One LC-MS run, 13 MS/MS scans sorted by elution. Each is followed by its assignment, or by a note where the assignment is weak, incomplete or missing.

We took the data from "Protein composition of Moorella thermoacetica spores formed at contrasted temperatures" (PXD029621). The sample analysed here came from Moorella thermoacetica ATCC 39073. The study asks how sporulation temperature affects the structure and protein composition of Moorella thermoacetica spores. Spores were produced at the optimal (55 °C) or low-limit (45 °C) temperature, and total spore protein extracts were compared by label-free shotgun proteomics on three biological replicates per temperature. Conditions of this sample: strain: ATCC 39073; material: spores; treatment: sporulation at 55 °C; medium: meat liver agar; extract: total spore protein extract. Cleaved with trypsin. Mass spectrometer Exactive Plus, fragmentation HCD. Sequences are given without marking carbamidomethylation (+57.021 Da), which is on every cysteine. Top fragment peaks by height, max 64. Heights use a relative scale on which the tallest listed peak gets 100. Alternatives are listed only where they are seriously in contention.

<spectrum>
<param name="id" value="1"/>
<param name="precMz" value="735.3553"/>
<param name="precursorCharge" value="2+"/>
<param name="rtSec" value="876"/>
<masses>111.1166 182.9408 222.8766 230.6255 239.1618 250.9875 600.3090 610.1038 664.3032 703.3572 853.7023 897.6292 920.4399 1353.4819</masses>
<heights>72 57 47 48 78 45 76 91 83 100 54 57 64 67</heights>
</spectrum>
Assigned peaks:
664.30  y6
600.31  y6-CH4SO
703.36  p-CH4SO++
Suggested sequence: VATYDQKPSM[Oxidation]SAR
Probability: 60%

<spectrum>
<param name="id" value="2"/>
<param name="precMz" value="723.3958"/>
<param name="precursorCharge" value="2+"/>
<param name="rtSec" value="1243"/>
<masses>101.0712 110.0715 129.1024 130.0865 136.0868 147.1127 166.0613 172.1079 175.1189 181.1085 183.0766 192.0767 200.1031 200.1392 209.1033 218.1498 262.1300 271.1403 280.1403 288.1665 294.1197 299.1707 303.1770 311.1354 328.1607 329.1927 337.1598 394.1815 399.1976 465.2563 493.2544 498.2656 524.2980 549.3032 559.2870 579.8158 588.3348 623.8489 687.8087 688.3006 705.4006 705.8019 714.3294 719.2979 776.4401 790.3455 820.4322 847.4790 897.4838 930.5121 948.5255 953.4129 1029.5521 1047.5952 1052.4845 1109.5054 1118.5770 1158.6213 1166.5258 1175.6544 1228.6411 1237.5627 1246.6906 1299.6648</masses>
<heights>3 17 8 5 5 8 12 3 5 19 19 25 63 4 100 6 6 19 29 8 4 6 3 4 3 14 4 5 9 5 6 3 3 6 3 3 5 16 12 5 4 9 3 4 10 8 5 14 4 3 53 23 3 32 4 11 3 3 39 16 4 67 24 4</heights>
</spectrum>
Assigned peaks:
147.11  y1 +K
218.15  y2 +A
549.30  y5 +PYA
705.40  y6 +R
776.44  y7 +A
847.48  y8 +A
948.53  y9 +T
1047.60  y10 +V
524.30  y10++
1175.65  y11 +Q
588.33  y11++
1246.69  y12 +A
623.85  y12++
200.10  b2 +AQ
271.14  b3 +A
399.20  b4 +Q
498.27  b5 +V
897.48  b9
1228.64  b12 +PYA
129.10  y1-H2O
130.09  y1-NH3
200.14  y2-H2O
930.51  y9-H2O
1158.62  y11-NH3
579.82  y11-NH3++
183.08  b2-NH3
172.11  a2
299.17  internal-AQV
328.16  internal-QAQ
101.07  immonium Q
Suggested sequence: AQAQVTAARPYAAK
Probability: 99%
Probably co-isolated: AHAGGVYACTEGPR (2+, m/z 723.33): y1 175.12, b2 209.10, b3 280.14, y3 329.19, b4 337.16, b5 394.18, b6 493.25, y5 559.29, y7 790.35, y8 953.41, y9 1052.48, y10 1109.51, y11 1166.53, y12 1237.56

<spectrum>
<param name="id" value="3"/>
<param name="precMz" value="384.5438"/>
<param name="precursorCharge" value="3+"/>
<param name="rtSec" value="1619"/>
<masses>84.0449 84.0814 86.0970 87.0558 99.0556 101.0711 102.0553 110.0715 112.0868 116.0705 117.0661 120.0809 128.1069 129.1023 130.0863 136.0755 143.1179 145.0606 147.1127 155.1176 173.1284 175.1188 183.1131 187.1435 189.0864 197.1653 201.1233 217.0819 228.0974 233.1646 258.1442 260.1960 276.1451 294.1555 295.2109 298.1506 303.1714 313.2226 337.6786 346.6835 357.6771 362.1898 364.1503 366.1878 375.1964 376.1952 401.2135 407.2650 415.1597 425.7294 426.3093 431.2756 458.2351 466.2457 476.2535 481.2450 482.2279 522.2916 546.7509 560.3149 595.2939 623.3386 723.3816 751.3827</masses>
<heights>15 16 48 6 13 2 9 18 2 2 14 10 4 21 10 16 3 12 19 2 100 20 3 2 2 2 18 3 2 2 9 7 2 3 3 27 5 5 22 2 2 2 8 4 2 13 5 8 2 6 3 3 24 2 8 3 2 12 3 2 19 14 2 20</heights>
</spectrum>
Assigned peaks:
175.12  y1 +R
401.21  y3 +PE
458.24  y4 +G
595.29  y5 +H
298.15  y5++
751.38  y7 +GV
376.20  y7++
425.73  y8++ +V
476.25  y9++ +T
201.12  b2 +SL
183.11  b2-H2O
173.13  a2
258.14  internal-TVG
294.16  internal-GVH
84.04  immonium E-H2O
86.10  immonium L/I
102.06  immonium E
110.07  immonium H
112.09  immonium R-NH3
Suggested sequence: SLTVGVHGPER
Probability: 99%

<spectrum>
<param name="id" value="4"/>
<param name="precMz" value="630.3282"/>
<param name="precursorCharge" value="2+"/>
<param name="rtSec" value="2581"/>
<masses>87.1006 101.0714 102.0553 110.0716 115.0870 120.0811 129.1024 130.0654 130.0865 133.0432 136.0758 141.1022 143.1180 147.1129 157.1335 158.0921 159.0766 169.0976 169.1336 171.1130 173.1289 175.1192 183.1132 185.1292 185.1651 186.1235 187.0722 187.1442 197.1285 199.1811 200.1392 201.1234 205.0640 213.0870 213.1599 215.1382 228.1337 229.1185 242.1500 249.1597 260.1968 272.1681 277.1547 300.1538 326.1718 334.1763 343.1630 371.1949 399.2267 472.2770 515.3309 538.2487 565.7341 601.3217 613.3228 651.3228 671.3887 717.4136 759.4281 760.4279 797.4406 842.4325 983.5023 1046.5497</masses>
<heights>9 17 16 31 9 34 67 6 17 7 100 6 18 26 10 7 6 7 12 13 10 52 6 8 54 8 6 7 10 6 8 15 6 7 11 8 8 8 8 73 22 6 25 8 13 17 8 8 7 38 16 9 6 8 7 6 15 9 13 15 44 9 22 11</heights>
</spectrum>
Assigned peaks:
147.11  y1 +K
260.20  y2 +I
472.28  y4 +PD
601.32  y5 +E
797.44  y7 +PV
399.23  y7++
983.50  y9 +GE
277.15  b2 +YL
334.18  b3 +G
129.10  y1-H2O
130.09  y1-NH3
249.16  a2
300.15  internal-LGE
326.17  internal-EPV
538.25  internal-PVEPD
102.06  immonium E
136.08  immonium Y
Suggested sequence: YLGEPVEPDIK
Probability: 99%

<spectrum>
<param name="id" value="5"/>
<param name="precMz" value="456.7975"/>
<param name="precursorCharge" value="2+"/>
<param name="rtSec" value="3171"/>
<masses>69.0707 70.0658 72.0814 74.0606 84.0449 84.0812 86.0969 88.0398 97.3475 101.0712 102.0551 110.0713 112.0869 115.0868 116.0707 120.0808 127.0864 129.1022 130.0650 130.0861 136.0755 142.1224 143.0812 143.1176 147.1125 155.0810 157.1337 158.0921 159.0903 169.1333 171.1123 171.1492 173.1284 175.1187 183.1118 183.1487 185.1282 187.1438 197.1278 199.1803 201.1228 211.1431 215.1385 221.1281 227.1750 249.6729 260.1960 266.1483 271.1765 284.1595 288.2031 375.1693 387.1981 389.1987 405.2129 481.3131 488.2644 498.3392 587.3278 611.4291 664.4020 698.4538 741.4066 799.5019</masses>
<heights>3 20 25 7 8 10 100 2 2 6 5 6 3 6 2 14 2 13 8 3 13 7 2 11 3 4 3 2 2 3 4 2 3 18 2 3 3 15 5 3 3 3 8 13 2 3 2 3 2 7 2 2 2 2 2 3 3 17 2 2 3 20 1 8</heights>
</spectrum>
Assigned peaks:
175.12  y1 +R
288.20  y2 +L
498.34  y4 +PI
249.67  y4++
611.43  y5 +L
698.45  y6 +S
799.50  y7 +T
215.14  b2 +IT
158.09  y1-NH3
271.18  y2-NH3
481.31  y4-NH3
197.13  b2-H2O
284.16  b3-H2O
187.14  a2
173.13  internal-SL-CO
183.11  internal-SL-H2O
183.15  internal-LP-CO
199.18  internal-IL-CO
201.12  internal-SL
211.14  internal-LP
227.18  internal-IL
70.07  immonium P
74.06  immonium T
86.10  immonium L/I
112.09  immonium R-NH3
Suggested sequence: ITSLPILR
Probability: 99%

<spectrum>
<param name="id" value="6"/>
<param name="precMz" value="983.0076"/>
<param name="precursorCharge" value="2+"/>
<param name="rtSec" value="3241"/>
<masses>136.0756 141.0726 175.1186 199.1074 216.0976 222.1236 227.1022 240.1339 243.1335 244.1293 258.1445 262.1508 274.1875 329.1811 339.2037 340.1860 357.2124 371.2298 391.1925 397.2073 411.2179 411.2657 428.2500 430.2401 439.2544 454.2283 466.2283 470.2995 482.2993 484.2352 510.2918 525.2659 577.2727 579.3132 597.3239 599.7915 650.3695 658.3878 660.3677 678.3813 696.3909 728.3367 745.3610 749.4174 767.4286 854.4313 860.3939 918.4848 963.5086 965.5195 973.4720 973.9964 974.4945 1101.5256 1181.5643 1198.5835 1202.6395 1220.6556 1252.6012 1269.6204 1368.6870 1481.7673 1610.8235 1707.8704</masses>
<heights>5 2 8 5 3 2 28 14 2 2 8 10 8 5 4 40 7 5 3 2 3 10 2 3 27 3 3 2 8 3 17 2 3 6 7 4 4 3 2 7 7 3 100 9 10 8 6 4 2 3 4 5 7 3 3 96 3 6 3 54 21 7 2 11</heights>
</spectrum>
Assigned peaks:
175.12  y1 +R
262.15  y2 +S
391.19  y3 +E
577.27  y4 +W
745.36  y6 +PA
860.39  y7 +D
973.47  y8 +L
1101.53  y9 +Q
1198.58  y10 +P
599.79  y10++
1269.62  y11 +A
1368.69  y12 +V
1481.77  y13 +L
1610.82  y14 +E
1707.87  y15 +P
854.43  y15++
918.48  y16++ +K
258.14  b2 +EK
484.24  b4 +PE
597.32  b5 +L
696.39  b6 +V
767.43  b7 +A
1220.66  b11
728.34  y6-NH3
1181.56  y10-NH3
1252.60  y11-NH3
240.13  b2-H2O
466.23  b4-H2O
579.31  b5-H2O
678.38  b6-H2O
749.42  b7-H2O
1202.64  b11-H2O
974.00  p-H2O++
974.49  p-NH3++
199.11  internal-PE-CO
227.10  internal-PE
243.13  internal-EL
339.20  internal-PQL
340.19  internal-PEL
397.21  internal-LDPA
439.25  internal-PELV
454.23  internal-PQLD
510.29  internal-PELVA
Suggested sequence: EKPELVAPQLDPAWESR
Probability: 99%

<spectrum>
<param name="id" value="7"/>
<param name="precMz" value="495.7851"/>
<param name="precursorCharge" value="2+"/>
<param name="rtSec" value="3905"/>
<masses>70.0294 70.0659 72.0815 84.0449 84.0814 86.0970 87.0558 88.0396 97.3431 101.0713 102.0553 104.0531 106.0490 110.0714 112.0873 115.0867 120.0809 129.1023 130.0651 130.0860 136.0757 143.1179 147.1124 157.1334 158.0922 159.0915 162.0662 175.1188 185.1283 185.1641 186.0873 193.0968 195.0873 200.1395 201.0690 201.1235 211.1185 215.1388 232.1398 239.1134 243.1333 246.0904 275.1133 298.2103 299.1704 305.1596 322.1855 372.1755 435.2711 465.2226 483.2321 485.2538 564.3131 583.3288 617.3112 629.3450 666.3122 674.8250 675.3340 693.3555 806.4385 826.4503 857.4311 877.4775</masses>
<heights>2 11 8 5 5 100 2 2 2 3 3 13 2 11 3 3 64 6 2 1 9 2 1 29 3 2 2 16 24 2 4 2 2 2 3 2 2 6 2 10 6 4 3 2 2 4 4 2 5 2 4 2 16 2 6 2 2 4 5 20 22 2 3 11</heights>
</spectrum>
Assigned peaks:
175.12  y1 +R
322.19  y2 +F
435.27  y3 +I
564.31  y4 +E
693.36  y5 +E
806.44  y6 +L
877.48  y7 +A
185.13  b2 +LA
298.21  b3 +L
158.09  y1-NH3
305.16  y2-NH3
157.13  a2
215.14  internal-LE-CO
243.13  internal-LE
372.18  internal-LEE
84.04  immonium E-H2O
86.10  immonium L/I
102.06  immonium E
112.09  immonium R-NH3
120.08  immonium F
Suggested sequence: LALEEIFR
Probability: 99%

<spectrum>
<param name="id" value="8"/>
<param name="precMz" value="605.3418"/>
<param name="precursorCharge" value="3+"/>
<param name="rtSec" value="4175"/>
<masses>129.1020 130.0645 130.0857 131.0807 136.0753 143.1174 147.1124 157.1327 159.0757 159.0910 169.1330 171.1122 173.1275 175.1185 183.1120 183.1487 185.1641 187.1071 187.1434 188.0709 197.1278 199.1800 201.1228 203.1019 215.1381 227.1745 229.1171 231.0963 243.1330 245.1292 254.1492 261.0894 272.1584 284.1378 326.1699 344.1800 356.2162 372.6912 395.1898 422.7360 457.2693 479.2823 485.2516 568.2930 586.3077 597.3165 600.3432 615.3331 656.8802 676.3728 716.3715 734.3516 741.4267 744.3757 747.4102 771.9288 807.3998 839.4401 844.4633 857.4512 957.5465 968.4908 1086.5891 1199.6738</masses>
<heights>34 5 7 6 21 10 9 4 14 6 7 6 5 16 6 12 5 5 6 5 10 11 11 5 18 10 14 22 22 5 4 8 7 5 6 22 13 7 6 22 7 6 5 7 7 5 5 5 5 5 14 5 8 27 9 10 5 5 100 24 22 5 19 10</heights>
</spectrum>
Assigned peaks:
147.11  y1 +K
676.37  y5
747.41  y6 +A
844.46  y7 +P
422.74  y7++
957.55  y8 +L
479.28  y8++
1086.59  y9 +E
1199.67  y10 +L
600.34  y10++
656.88  y11++ +L
771.93  y13++ +TE
159.08  b2 +TG
272.16  b3 +I
615.33  b6 +TEL
857.45  b8 +LE
129.10  y1-H2O
130.09  y1-NH3
254.15  b3-H2O
597.32  b6-H2O
839.44  b8-H2O
131.08  a2
143.12  internal-GI-CO
171.11  internal-GI
187.14  internal-IT-CO
197.13  internal-IT-H2O
199.18  internal-LL-CO
203.10  internal-TE-CO
215.14  internal-IT
227.17  internal-LL
231.10  internal-TE
243.13  internal-EL
245.13  internal-PF
326.17  internal-ITE-H2O
344.18  internal-ITE
356.22  internal-ELL
Suggested sequence: TGITELLELPAERPFK
Probability: 99%

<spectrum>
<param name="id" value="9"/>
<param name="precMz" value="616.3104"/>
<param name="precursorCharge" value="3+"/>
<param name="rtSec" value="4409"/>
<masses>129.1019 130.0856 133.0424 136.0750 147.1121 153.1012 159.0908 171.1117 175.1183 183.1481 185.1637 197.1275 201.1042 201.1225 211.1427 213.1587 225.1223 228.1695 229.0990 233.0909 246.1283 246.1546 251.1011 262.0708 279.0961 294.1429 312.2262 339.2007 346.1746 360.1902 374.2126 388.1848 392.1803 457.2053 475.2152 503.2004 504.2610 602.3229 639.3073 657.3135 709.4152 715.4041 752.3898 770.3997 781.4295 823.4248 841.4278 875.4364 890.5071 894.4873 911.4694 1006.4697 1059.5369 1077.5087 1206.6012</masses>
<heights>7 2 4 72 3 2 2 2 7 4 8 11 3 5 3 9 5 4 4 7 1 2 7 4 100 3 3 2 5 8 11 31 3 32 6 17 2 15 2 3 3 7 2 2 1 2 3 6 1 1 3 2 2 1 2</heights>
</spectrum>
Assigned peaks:
175.12  y1 +R
246.15  y2 +A
374.21  y4 +GA
602.32  y6 +VE
715.40  y7 +I
875.44  y8 +C
1006.47  y9 +M
1077.51  y10 +A
171.11  b2 +LG
657.31  b8
770.40  b9 +L
841.43  b10 +A
153.10  b2-H2O
639.31  b8-H2O
752.39  b9-H2O
823.42  b10-H2O
133.04  immonium C(cam)
Suggested sequence: LGEGTGAALAMCIVEGAAR
Probability: 99%

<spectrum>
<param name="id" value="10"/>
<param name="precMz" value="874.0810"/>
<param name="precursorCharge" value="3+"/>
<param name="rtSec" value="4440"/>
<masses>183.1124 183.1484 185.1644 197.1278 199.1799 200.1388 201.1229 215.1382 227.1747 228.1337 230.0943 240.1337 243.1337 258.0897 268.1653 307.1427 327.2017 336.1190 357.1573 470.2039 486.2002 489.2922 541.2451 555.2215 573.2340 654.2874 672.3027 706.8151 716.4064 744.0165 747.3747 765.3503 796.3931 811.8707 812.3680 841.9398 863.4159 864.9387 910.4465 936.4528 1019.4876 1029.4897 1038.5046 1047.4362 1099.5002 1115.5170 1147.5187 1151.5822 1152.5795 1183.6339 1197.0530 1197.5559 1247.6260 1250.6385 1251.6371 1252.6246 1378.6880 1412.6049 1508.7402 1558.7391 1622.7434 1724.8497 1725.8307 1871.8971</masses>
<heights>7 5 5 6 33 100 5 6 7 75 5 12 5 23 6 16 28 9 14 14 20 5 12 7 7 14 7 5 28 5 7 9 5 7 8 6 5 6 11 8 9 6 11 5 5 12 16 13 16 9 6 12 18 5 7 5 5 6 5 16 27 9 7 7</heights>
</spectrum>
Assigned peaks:
307.14  y2 +CK
470.20  y3 +Y
541.25  y4 +A
1047.44  y8
1412.60  y11 +HDI
706.82  y11++
1622.74  y13 +PI
811.87  y13++
1147.52  y19++
765.35  y19+++
1197.05  y20++ +V
228.13  b2 +NI
327.20  b3 +V
1558.74  y13-CH4SO
1115.52  y19-CH4SO++
200.14  a2
357.16  internal-VPC
486.20  internal-PCVE
573.23  internal-PCVES
672.30  internal-PCVESV
812.37  y13++ iso1
1197.56  y20++ iso1
Suggested sequence: NIVPCVESVPIHDIM[Oxidation]EMVAYCK
Probability: 45%
Not ruled out: NIVPCVESVPIHDIMEM[Oxidation]VAYCK (prob. 45%)
Same sequence; the site is what is uncertain.

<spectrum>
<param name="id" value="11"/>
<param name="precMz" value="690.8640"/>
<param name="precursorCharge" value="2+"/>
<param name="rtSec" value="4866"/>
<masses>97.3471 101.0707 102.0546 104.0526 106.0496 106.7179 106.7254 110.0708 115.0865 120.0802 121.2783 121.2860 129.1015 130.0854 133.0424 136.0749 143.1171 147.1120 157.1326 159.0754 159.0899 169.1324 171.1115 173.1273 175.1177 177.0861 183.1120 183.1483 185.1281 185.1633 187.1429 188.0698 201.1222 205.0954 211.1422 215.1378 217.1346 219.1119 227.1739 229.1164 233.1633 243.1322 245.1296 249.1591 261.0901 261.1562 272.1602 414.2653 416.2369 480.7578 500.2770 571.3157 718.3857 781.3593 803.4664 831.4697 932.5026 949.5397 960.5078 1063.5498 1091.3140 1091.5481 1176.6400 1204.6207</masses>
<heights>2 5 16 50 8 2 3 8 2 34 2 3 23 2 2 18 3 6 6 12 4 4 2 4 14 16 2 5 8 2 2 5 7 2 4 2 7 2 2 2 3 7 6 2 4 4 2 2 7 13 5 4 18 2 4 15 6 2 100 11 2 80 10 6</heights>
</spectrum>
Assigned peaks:
106.05  y1 +S
177.09  y2 +A
500.28  b4
571.32  b5 +A
718.39  b6 +F
831.47  b7 +L
416.24  b7++
960.51  b8 +E
480.76  b8++
1091.55  b9 +M
1204.62  b10 +I
159.08  y2-H2O
272.16  y3-H2O
803.47  a7
1063.55  a9
1176.64  a10
157.13  internal-IA-CO
185.13  internal-IA
215.14  internal-IE-CO
217.13  internal-MI-CO
219.11  internal-AF
233.16  internal-FL-CO
243.13  internal-IE
245.13  internal-MI
261.09  internal-EM
261.16  internal-FL
102.05  immonium E
104.05  immonium M
120.08  immonium F
Suggested sequence: TRIEAFLEMIAS
Probability: 99%

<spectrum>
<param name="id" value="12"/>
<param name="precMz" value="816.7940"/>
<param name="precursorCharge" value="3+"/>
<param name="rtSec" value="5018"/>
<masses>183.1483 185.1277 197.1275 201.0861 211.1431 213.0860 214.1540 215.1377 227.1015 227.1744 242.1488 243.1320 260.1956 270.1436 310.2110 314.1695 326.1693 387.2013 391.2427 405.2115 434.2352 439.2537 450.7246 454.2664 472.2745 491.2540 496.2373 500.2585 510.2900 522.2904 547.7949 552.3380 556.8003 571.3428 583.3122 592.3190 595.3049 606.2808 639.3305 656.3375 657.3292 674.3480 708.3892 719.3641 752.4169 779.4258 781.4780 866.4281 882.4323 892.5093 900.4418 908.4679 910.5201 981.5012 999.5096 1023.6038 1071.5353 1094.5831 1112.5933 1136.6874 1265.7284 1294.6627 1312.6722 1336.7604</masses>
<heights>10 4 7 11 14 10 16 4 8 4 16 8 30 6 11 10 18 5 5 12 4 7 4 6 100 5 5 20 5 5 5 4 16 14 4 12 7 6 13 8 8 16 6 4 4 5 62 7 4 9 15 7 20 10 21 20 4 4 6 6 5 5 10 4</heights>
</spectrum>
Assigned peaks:
260.20  y2 +LK
472.27  y4 +PD
571.34  y5 +V
781.48  y7 +PI
391.24  y7++
910.52  y8 +E
1023.60  y9 +L
1136.69  y10 +I
1265.73  y11 +E
1336.76  y12 +A
242.15  b2 +QI
405.21  b3 +Y
674.35  b6 +PAT
900.44  b8 +PE
999.51  b9 +V
1112.59  b10 +L
1312.67  b12 +AE
454.27  y4-H2O
892.51  y8-H2O
387.20  b3-H2O
656.34  b6-H2O
882.43  b8-H2O
981.50  b9-H2O
1094.58  b10-H2O
1294.66  b12-H2O
214.15  a2
183.15  internal-PI-CO
185.13  internal-LA
197.13  internal-VP
201.09  internal-AE
211.14  internal-PI
213.09  internal-PD
215.14  internal-EI-CO
227.10  internal-PE
227.17  internal-IL
243.13  internal-EI
270.14  internal-PAT
310.21  internal-PIV
314.17  internal-LAE
326.17  internal-PEV
439.25  internal-PEVL
496.24  internal-PATPE
510.29  internal-PEVLA
522.29  internal-PIVPD
595.30  internal-PATPEV
639.33  internal-PEVLAE
Suggested sequence: QIYPATPEVLAEILEPIVPDLK
Probability: 99%

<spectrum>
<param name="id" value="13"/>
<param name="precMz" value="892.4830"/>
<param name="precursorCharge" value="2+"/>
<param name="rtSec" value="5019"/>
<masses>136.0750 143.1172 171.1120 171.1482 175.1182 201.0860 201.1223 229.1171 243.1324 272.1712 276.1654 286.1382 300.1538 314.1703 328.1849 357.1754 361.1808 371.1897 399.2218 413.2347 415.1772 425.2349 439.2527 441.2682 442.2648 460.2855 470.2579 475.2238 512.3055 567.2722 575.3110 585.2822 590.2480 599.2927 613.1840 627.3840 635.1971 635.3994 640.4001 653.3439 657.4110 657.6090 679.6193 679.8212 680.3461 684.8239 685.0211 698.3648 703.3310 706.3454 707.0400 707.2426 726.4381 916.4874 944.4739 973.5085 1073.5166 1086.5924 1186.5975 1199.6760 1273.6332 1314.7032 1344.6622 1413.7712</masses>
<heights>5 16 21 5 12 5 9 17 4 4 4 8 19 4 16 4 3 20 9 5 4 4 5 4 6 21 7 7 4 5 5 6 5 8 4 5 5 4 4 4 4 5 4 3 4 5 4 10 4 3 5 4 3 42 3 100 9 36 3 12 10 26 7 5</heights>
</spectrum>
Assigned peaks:
175.12  y1 +R
276.17  y2 +T
460.29  y4 +AI
575.31  y5 +D
706.35  y6 +M
916.49  y8 +PL
973.51  y9 +G
1086.59  y10 +L
1199.68  y11 +L
1314.70  y12 +D
1413.77  y13 +V
171.11  b2 +GL
300.15  b3 +E
371.19  b4 +A
470.26  b5 +V
585.28  b6 +D
698.36  b7 +L
567.27  b6-H2O
143.12  a2
442.26  a5
201.09  internal-EA
201.12  internal-DL-CO
229.12  internal-DL
243.13  internal-LE
286.14  internal-AVD
314.17  internal-LEA
328.18  internal-VDL
399.22  internal-AVDL
413.23  internal-LEAV
415.18  internal-EAVD
441.27  internal-VDLL
Suggested sequence: GLEAVDLLGPLMDAITR
Probability: 99%